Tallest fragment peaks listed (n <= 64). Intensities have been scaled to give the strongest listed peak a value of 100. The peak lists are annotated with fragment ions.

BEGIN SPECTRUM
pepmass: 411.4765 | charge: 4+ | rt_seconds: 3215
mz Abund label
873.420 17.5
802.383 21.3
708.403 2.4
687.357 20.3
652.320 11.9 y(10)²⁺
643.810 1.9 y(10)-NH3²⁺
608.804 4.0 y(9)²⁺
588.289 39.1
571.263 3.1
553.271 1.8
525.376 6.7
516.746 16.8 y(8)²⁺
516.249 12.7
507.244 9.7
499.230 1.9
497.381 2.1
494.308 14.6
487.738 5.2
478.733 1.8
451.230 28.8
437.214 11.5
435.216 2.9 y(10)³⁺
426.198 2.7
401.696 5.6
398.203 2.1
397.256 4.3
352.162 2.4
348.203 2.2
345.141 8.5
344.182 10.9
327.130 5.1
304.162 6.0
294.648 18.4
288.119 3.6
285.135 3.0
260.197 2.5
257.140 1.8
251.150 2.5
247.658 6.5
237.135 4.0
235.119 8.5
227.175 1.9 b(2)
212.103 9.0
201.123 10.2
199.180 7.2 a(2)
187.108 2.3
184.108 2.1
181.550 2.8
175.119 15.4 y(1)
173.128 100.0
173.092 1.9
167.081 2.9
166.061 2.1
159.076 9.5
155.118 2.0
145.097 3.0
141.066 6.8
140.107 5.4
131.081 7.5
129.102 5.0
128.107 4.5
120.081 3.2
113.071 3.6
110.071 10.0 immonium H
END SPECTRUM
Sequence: LLLSK[+56.0262]GHSC[+57.0215]YRPR, tentative
Neutral mass: 1641.877 Da

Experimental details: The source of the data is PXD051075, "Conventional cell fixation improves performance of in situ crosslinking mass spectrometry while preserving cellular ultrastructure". Organisms in this study: Escherichia coli and Homo sapiens. Sample conditions: strain: A549; material: cells; treatment: 4% formaldehyde fixation; dose: 1 mM labeling reagent; time: 30 min labeling; medium: Ham's F-12K with 10% FBS. Protease used: trypsin. The peptide ions were fragmented by HCD; the mass spectrometer was Orbitrap Eclipse.